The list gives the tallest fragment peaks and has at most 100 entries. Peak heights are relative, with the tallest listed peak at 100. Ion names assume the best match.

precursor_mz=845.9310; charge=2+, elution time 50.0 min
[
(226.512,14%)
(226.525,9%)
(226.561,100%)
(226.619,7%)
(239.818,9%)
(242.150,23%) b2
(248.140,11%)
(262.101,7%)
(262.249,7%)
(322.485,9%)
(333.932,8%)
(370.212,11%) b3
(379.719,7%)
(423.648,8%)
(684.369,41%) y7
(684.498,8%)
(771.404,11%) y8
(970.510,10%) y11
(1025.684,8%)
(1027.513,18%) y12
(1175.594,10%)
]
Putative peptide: LQQFFGGAASPPNGATK
Probability correct: 0.90
Mods: none
Theoretical neutral mass: 1689.8475 Da
Error: -0.0 ppm
Intensity explained: 34%
Backbone bonds with an ion: 6 of 16
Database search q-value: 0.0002

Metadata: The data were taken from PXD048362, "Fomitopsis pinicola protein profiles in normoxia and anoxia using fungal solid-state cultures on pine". Taxon: Fomitopsis pinicola. Enzyme: trypsin. The instrument in this experiment was Orbitrap Exploris 480.